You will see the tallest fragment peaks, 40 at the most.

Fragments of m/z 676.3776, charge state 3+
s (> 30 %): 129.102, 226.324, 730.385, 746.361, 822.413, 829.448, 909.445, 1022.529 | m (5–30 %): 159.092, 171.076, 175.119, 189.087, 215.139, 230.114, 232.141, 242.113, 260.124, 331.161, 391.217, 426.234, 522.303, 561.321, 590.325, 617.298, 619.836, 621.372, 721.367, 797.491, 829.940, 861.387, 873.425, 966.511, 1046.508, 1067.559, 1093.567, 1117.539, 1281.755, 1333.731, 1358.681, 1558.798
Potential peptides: {"AGIKVTVAGLAGKDPVQC[Carbamidomethyl]SR": "90%"}
Formula: C86H151N27O27S | Share of listed intensity explained: 20% | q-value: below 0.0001 | Protein: Parkinson disease protein 7 homolog (Park7, O88767) | Location: 29-48 | Taxon: Rattus norvegicus | Order taken from the database: A1-K4, T6-V7, A8-G9, G12-K13, P15-S19
Assigned peaks: y6 746.361, y16^2+ 829.448, y7 861.387, y9 1046.508, y15 1558.798, y1 175.119, y10 1117.539, b9 797.491, b14 1281.755, y13 1358.681
Looks chimeric with: LGITHVLNAAEGR/2 at m/z 675.88, with y2 232.141, b5 522.303, y6 617.298, b6 621.372, y7 730.385, y9 966.511, y10 1067.559

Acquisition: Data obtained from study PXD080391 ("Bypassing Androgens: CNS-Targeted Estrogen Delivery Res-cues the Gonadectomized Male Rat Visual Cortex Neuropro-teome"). The biological source of the sample is Rattus norvegicus. The sample: strain: Brown Norway; material: visual cortex. The proteins underwent trypsin digestion. Instrument of acquisition: Orbitrap Exploris 480.